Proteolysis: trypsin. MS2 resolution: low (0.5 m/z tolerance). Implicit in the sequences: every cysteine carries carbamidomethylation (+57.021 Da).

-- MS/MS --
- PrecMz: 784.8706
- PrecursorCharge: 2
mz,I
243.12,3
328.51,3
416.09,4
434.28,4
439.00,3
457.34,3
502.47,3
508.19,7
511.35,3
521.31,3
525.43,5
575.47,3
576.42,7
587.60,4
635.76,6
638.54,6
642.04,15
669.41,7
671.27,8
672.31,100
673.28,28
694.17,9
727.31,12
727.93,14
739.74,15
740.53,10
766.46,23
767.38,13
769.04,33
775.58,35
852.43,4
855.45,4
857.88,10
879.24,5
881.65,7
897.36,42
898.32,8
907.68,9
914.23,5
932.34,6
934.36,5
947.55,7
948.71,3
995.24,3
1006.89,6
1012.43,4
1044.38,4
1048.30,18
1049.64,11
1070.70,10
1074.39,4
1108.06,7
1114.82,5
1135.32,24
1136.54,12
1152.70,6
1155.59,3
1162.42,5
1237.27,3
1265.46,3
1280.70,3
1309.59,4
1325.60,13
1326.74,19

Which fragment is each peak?
- y(6), 672.31
- y(8) +FD, 934.36
- y(9) +N, 1048.30
- y(11) +W(kyn)S, 1325.60
- y(12)^2 +K, 727.31
- b(3) +DKW(kyn), 434.28
- b(4) +S, 521.31
- b(7) +NFD, 897.36
- b(11), 1265.46
- b(3)-18, 416.09
- b(7)-18, 879.24
- y(10) or b(10)-17, 1135.32
- p-18^2, 775.58
- y(6)+i, 673.28
- b(7)+i, 898.32

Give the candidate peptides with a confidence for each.
1) DKW(kyn)SNFDPTGLER	strong

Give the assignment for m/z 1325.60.
m/z 1325.60 is labelled y(11), which refers to the last 11 residues (WSNFDPTGLER), charge 1+.

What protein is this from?
ATPase family AAA domain-containing protein 3A (ATAD3A, Q9NVI7), residues 45 to 57; it is shared, with other genes numbering 1.

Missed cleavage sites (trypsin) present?
It contains 1, located after K2.

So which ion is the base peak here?
For m/z 672.31, the assignment is y(6): the last 6 residues (PTGLER), charge 1+.